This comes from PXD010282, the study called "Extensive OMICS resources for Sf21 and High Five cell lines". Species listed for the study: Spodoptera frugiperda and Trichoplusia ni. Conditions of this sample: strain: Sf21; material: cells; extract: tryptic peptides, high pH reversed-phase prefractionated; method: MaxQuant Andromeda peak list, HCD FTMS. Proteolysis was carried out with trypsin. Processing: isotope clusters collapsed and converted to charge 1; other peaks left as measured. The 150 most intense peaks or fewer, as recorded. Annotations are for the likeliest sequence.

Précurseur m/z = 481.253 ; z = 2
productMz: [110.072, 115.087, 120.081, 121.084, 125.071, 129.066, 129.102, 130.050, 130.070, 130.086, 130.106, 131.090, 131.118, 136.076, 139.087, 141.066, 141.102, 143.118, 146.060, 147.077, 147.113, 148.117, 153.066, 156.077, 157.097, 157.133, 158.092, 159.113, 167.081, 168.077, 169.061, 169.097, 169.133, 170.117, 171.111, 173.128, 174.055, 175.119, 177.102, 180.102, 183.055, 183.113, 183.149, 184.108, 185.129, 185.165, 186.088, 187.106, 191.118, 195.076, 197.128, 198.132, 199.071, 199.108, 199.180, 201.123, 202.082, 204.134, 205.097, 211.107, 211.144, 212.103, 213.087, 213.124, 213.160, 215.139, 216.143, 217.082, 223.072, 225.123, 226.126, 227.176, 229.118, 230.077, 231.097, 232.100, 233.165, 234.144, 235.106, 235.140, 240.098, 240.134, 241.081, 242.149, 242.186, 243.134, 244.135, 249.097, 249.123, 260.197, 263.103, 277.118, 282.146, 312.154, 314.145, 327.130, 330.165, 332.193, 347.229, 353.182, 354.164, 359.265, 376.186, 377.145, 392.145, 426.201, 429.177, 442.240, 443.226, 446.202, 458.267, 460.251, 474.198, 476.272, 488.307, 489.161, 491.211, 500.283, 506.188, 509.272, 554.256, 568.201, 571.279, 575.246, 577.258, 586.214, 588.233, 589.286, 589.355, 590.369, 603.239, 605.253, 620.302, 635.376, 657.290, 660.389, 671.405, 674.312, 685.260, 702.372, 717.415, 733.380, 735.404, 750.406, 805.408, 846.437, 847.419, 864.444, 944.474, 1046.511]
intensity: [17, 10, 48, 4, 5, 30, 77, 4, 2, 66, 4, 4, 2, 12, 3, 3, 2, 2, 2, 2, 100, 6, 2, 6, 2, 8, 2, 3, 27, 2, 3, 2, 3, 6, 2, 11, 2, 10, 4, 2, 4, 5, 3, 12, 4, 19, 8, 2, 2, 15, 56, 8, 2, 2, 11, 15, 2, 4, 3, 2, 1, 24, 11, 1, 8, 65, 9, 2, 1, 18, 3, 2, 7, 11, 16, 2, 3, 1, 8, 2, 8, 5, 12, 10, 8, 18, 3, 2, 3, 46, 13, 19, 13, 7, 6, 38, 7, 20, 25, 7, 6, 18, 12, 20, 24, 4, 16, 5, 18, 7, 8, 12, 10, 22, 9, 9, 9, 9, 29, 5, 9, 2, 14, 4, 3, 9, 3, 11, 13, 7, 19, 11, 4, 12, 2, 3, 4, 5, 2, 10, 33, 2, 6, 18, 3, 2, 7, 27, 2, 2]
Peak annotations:
* 147.113 = y1
* 260.197 = y2
* 359.265 = y3
* 488.307 = y4
* 635.376 = y5
* 750.406 = y6
* 864.444 = y7
* 212.103 = b2
* 327.130 = b3
* 474.198 = b4
* 603.239 = b5
* 129.102 = y1-H2O
* 130.086 = y1-NH3
* 242.186 = y2-H2O
* 733.380 = y6-NH3
* 846.437 = y7-H2O
* 847.419 = y7-NH3
* 195.076 = b2-NH3
* 586.214 = b5-NH3
* 184.108 = a2
* 446.202 = a4
* 575.246 = a5
* 376.186 = internal-FEV
* 377.145 = internal-NDF
* 392.145 = internal-DFE
* 491.211 = internal-DFEV
* 506.188 = internal-NDFE
* 120.081 = imm(F)
* 121.084 = imm(F) isotope
* 131.090 = y1-NH3 isotope
* 148.117 = y1 isotope
Rank 1: PNDFEVLK (prob. 99%)
Modifications: none; Elemental formula: C44H68N10O14; Theoretical neutral mass: 960.4916 Da; Protein match: Protein MIX23 (LOC118268266, A0A2H1WUR8); Organism: Spodoptera frugiperda